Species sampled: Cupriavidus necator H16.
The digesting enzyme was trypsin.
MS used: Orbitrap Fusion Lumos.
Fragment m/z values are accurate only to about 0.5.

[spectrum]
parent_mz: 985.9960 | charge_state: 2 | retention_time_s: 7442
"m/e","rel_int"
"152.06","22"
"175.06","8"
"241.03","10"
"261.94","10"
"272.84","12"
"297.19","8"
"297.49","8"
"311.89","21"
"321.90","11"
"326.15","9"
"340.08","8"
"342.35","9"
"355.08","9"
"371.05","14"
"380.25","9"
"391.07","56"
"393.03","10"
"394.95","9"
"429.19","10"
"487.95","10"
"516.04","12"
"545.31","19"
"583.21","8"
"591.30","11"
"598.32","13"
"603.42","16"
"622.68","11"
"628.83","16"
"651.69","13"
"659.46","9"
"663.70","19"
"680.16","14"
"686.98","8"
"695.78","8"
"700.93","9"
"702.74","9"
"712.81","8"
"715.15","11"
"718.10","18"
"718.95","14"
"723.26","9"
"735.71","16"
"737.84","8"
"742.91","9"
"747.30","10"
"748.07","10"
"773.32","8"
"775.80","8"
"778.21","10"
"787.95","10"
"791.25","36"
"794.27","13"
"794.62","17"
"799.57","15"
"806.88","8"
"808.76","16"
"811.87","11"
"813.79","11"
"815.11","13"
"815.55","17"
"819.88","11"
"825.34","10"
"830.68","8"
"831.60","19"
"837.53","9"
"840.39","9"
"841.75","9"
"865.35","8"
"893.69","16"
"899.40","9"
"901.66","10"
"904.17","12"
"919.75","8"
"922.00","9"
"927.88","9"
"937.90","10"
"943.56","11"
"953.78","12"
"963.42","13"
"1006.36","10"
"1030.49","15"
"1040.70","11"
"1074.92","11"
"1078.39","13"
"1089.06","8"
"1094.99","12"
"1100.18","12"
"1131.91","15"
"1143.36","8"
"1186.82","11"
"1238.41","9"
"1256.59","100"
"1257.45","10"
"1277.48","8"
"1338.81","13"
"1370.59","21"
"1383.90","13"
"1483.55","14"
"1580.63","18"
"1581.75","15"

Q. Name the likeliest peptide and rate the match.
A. M(ox)NEPLNPESLGIDTLGVR 0.99

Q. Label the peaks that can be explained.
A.
m/z 175.06: y1
m/z 545.31: y5
m/z 773.32: y7
m/z 943.56: y9
m/z 1030.49: y10
m/z 1256.59: y12
m/z 628.83: y12²⁺
m/z 1370.59: y13
m/z 1580.63: y15
m/z 791.25: y15²⁺
m/z 261.94: b2
m/z 391.07: b3
m/z 715.15: b6
m/z 583.21: b5-H2O
m/z 794.27: b7-H2O
m/z 1257.45: y12+i
m/z 1581.75: y15+i